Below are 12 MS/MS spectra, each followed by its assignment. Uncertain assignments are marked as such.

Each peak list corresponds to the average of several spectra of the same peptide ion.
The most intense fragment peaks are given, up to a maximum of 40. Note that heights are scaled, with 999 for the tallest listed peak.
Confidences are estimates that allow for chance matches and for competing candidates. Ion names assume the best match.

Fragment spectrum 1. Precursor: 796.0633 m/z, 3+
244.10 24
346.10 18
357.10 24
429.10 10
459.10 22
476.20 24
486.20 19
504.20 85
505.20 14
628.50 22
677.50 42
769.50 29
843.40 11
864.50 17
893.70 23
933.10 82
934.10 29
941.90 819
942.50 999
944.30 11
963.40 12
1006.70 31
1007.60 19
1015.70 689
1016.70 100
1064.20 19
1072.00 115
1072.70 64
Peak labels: 769.50 = y13^2+, 893.70 = y15^2+ +TF, 941.90 = y16^2+ +P, 628.50 = y16^3+, 1015.70 = y17^2+ +F, 677.50 = y17^3+, 1072.00 = y18^2+ +L, 244.10 = b3 +DGA, 357.10 = b4 +L, 504.20 = b5 +F, 933.10 = y16-18^2+, 1006.70 = y17-18^2+, 476.20 = a5, 505.20 = b5 isotope
Suggested sequence: DGALFPTFPFYHLIESEGFAK (probable)
Chemical formula: C116H160N24O31
Taxon: Schizosaccharomyces pombe

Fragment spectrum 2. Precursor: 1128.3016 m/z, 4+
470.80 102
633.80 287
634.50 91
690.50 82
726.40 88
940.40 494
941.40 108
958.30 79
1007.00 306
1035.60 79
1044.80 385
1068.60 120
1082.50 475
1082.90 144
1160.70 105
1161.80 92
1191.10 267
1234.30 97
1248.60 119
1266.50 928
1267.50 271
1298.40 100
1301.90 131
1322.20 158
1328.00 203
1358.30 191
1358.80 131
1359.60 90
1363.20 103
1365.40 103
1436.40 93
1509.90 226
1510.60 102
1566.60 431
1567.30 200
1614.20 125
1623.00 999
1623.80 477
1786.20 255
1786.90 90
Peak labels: 940.40 = y8, 470.80 = y8^2+, 1266.50 = y12, 633.80 = y12^2+, 690.50 = y13^2+ +L, 1786.90 = y16 +FM[Oxidation]I, 958.30 = y17^2+ +E, 1328.00 = y38^3+, 1365.40 = y39^3+ +L, 726.40 = b7, 1160.70 = b24^2+, 1234.30 = b25^2+ +F, 1298.40 = b26^2+ +Q, 1436.40 = b28^2+ +EF, 1509.90 = b29^2+ +M[Oxidation], 1566.60 = b30^2+ +I, 1623.00 = b31^2+ +L, 1786.20 = b35^2+, 1248.60 = y12-18, 1068.60 = y10 or b22^2+, 1614.20 = b31-18^2+ or b31-17^2+, 941.40 = y8 isotope, 1267.50 = y12 isotope
Suggested sequence: GPYVLPVPSFNVLNGGSHAGGDLAFQEFM[Oxidation]ILPTGAPSFSEAM[Oxidation]R (probable)
Chemical formula: C204H305N51O61S2
Taxon: Schizosaccharomyces pombe

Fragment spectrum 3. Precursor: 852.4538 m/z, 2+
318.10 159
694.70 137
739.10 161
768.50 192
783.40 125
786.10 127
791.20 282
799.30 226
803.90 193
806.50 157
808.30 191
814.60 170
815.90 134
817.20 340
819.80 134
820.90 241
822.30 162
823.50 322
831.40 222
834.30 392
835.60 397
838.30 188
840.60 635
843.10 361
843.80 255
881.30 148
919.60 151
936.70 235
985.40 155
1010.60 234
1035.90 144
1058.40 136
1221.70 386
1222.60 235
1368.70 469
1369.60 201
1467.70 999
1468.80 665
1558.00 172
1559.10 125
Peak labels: 694.70 = y6, 823.50 = y7 +E, 936.70 = y8 +I, 1221.70 = y11 +GEV, 1368.70 = y12 +F, 1467.70 = y13 +V, 768.50 = b7, 1010.60 = b9 +IE, 1558.00 = b14, 806.50 = y7-17, 919.60 = y8-17, 318.10 = b3-18, 843.10 = precursor-18^2+, 1222.60 = y11 isotope, 1369.60 = y12 isotope, 1468.80 = y13 isotope, 1559.10 = b14 isotope
Suggested sequence: HVVFGEVIEGYDIVK (secure)
Chemical formula: C80H122N18O23
Taxon: Schizosaccharomyces pombe

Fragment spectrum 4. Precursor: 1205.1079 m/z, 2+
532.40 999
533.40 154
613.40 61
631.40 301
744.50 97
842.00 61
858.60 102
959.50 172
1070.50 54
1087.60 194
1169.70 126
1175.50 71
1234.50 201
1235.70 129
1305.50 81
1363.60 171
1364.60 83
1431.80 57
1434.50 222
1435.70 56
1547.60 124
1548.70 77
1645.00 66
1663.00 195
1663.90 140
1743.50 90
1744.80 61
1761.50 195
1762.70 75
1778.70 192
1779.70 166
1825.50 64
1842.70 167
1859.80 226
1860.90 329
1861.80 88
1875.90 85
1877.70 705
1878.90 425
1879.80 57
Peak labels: 532.40 = y4, 631.40 = y5 +V, 744.50 = y6 +L, 858.60 = y7 +N, 959.50 = y8 +T, 1087.60 = y9 +Q, 1234.50 = y10 +F, 1363.60 = y11 +E, 1434.50 = y12 +A, 1547.60 = y13 +L, 1663.00 = y14 +D, 1875.90 = y16 +NV, 1175.50 = b11, 1778.70 = b16, 1877.70 = b17 +V, 613.40 = y5-18, 1070.50 = y9-17, 1645.00 = y14-18, 1744.80 = y15-17, 1305.50 = b12-17, 1859.80 = b17-18, 1860.90 = b17-17, 533.40 = y4 isotope, 1235.70 = y10 isotope, 1364.60 = y11 isotope, 1435.70 = y12 isotope, 1548.70 = y13 isotope, 1663.90 = y14 isotope, 1779.70 = b16 isotope, 1861.80 = b17-17 isotope
Suggested sequence: FEGSLNVDLAEFQTNLVPYPR (secure)
Chemical formula: C110H165N27O34
Taxon: Schizosaccharomyces pombe

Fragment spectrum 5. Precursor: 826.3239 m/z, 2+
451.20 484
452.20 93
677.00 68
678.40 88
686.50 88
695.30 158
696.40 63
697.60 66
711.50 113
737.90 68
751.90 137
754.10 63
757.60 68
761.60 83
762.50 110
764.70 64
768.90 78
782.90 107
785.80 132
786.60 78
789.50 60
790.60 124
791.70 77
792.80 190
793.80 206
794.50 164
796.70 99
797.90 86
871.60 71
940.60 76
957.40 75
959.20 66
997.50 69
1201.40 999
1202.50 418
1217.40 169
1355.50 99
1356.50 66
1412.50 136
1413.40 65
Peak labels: 451.20 = y4, 957.40 = y10, 1412.50 = y15, 695.30 = b8, 997.50 = b12, 1201.40 = b14 +GM[Oxidation], 1355.50 = y14 or b16, 452.20 = y4 isotope, 696.40 = b8 isotope, 1202.50 = b14 isotope, 1413.40 = y15 isotope
Suggested sequence: APAGPPGM[Oxidation]GGMGGM[Oxidation]PGM[Oxidation]M (uncertain); else APAGPPGM[Oxidation]GGM[Oxidation]GGMPGM[Oxidation]M (outside chance); else APAGPPGM[Oxidation]GGM[Oxidation]GGMPGMM[Oxidation] (outside chance); else APAGPPGM[Oxidation]GGMGGM[Oxidation]PGMM[Oxidation] (outside chance)
These differ only in where the modification sits.
Taxon: Schizosaccharomyces pombe

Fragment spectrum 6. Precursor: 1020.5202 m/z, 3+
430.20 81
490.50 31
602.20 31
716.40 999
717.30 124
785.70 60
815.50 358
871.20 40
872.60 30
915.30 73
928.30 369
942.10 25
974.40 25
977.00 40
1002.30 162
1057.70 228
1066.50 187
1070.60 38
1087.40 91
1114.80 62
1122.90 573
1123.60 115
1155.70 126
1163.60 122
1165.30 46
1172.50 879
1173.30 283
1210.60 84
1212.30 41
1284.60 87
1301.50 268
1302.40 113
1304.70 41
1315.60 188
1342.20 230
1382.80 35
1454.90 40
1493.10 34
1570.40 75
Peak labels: 716.40 = y6, 815.50 = y7 +V, 1210.60 = y22^2+, 1315.60 = y24^2+ +PI, 430.20 = b4, 915.30 = b8, 1087.40 = b10 +TA, 1301.50 = b12 +DV, 1002.30 = b19^2+, 1066.50 = b20^2+ +E, 1122.90 = b21^2+ +I, 1172.50 = b22^2+ +V, 602.20 = y5-17, 1284.60 = b12-17, 1163.60 = b22-18^2+, 1212.30 = b23-18^2+, 928.30 = y8 or b18^2+, 1057.70 = b20-18^2+ or y9, 1342.20 = b25^2+ or y25-18^2+, 717.30 = y6 isotope, 1302.40 = b12 isotope
Suggested sequence: DENAPIFQTADVGIVGDLFEIVPELTEK (probable)
Chemical formula: C138H215N31O47
Taxon: Schizosaccharomyces pombe

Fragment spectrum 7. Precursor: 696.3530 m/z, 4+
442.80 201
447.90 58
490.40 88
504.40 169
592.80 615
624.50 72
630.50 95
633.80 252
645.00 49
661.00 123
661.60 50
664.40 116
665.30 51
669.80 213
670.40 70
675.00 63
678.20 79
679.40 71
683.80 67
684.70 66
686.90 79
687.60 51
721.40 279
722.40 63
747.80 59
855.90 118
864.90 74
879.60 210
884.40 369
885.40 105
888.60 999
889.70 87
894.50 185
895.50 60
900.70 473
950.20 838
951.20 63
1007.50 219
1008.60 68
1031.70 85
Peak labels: 664.40 = y6, 721.40 = y7 +G, 884.40 = y8 +Y, 442.80 = y8^2+, 747.80 = y14^2+, 888.60 = y17^2+ +PAL, 592.80 = y17^3+, 630.50 = y18^3+ +I, 894.50 = b8, 447.90 = b8^2+, 1007.50 = b9 +I, 504.40 = b9^2+, 645.00 = b12^2+ +PAL, 864.90 = b16^2+, 900.70 = b17^2+ +A, 950.20 = b18^2+ +V, 633.80 = b18^3+, 1031.70 = b19^2+ +Y, 855.90 = b24^3+ or b16-18^2+, 879.60 = y17-18^2+ or b25^3+, 665.30 = y6 isotope, 722.40 = y7 isotope, 885.40 = y8 isotope, 895.50 = b8 isotope, 1008.60 = b9 isotope
Suggested sequence: ALC[Carbamidomethyl]HLEGIIPALESSHAVYGGM[Oxidation]ELAK (probable)
Chemical formula: C122H196N32O38S2
Taxon: Schizosaccharomyces pombe

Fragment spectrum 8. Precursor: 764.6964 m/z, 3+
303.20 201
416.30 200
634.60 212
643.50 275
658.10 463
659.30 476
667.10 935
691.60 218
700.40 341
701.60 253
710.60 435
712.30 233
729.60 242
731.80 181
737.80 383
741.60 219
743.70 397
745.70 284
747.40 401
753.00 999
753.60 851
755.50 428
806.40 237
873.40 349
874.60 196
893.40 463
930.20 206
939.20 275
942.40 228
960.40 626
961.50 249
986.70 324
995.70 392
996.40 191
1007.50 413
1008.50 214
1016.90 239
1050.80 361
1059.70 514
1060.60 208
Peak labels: 303.20 = y2 +QR, 416.30 = y3 +I, 659.30 = y5 +DQ, 806.40 = y6 +M[Oxidation], 893.40 = y7 +S, 1007.50 = y8 +N, 667.10 = y11^2+ +PDL, 710.60 = y12^2+ +S, 1016.90 = y18^2+, 873.40 = b8, 960.40 = b9 +S, 643.50 = b12^2+ +PDL, 700.40 = b13^2+ +N, 743.70 = b14^2+ +S, 939.20 = b17^2+ +M[Oxidation]DQ, 995.70 = b18^2+ +I, 1059.70 = b19^2+ +Q, 942.40 = b9-18, 874.60 = b8 isotope, 961.50 = b9 isotope, 1008.50 = y8 isotope
Suggested sequence: IFTM[Oxidation]HGGLSPDLNSM[Oxidation]DQIQR (secure)
Chemical formula: C96H154N28O33S2
Taxon: Schizosaccharomyces pombe

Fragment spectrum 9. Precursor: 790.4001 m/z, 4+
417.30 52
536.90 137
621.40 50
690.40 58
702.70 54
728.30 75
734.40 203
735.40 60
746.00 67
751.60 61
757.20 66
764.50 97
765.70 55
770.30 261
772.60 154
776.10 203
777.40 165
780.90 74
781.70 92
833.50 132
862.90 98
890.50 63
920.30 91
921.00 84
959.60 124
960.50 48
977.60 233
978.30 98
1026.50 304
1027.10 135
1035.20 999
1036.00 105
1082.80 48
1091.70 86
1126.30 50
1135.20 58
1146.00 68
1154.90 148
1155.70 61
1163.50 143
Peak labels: 746.00 = y14^2+, 862.90 = y16^2+ +M[Oxidation]S, 1035.20 = y19^2+ +DND, 690.40 = y19^3+, 1091.70 = y20^2+ +I, 1135.20 = y21^2+ +S, 757.20 = y21^3+, 1163.50 = y22^2+ +G, 776.10 = y22^3+, 621.40 = b6, 734.40 = b7 +L, 833.50 = b8 +V, 417.30 = b8^2+, 890.50 = b9 +G, 959.60 = b10-18, 1027.10 = b20-18^2+, 977.60 = b10 or y18^2+, 735.40 = b7 isotope, 960.50 = b10-18 isotope
Suggested sequence: HLTIVGLVGSIDNDM[Oxidation]SSTDVTIGAFSSLHR (probable)
Chemical formula: C135H220N38O47S
Taxon: Schizosaccharomyces pombe

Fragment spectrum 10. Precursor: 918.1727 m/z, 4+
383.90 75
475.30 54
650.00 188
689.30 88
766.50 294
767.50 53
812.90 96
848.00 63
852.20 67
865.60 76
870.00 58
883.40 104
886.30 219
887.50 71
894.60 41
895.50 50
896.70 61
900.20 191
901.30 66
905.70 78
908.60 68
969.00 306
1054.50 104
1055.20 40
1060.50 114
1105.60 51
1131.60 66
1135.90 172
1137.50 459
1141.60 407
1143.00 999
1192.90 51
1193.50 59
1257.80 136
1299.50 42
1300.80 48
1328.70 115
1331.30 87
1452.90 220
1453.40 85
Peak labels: 766.50 = y7, 383.90 = y7^2+, 895.50 = y8 +E, 1141.60 = y30^3+, 1192.90 = b21^2+, 1257.80 = b22^2+ +E, 1331.30 = b23^2+ +F, 969.00 = y25-18^3+ or b25^3+, 1060.50 = y19-17^2+ or y19-18^2+, 1143.00 = b20^2+ or b30^3+, 1452.90 = b25^2+ or y25-18^2+, 767.50 = y7 isotope
Suggested sequence: FTPDGETSLVYYC[Carbamidomethyl]DNETVHGVEFNEPPTNIPK (uncertain)

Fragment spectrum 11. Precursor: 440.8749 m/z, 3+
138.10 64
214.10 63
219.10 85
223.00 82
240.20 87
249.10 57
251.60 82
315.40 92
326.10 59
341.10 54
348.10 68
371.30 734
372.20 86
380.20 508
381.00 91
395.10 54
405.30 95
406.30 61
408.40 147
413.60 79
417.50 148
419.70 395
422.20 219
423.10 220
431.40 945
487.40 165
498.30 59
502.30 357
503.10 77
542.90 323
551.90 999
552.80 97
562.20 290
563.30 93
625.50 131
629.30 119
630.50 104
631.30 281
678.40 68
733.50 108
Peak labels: 405.30 = y3 +TER, 502.30 = y4 +P, 251.60 = y4^2+, 380.20 = y6^2+ +EK, 487.40 = y8^2+ +VD, 551.90 = y9^2+ +E, 625.50 = y10^2+ +M[Oxidation], 417.50 = y10^3+, 219.10 = b2 +AM[Oxidation], 348.10 = b3 +E, 562.20 = b5 +VD, 503.10 = y4 isotope, 563.30 = b5 isotope
Suggested sequence: AM[Oxidation]EVDEKPTER (secure)
Chemical formula: C53H89N15O22S
Taxon: Schizosaccharomyces pombe

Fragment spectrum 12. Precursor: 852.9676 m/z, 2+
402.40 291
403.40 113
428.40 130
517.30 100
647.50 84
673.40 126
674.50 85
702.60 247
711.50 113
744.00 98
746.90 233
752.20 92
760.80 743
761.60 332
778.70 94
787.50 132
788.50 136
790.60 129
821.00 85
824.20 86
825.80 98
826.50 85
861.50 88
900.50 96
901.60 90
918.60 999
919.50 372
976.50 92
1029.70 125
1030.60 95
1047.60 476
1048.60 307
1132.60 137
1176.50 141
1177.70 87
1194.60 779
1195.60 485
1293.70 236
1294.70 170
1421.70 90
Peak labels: 402.40 = y3 +VRK, 517.30 = y4 +D, 673.40 = y6 +GV, 861.50 = y8 +TS, 918.60 = y9 +G, 1047.60 = y10 +E, 1194.60 = y11 +F, 1293.70 = y12 +V, 647.50 = y12^2+, 1421.70 = y13 +Q, 711.50 = y13^2+, 787.50 = b7, 900.50 = y9-18, 702.60 = y13-18^2+, 826.50 = b8-18, 760.80 = y14^2+ or y7, 919.50 = y9 isotope, 1048.60 = y10 isotope, 1195.60 = y11 isotope, 1294.70 = y12 isotope
Suggested sequence: AIVQVFEGTSGVDVRK (secure)
Chemical formula: C75H125N21O24
Taxon: Schizosaccharomyces pombe

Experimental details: The sample analysed here came from Schizosaccharomyces pombe. The method of fragmentation was CID. Fragment masses are of low resolution, good to about 0.5 m/z.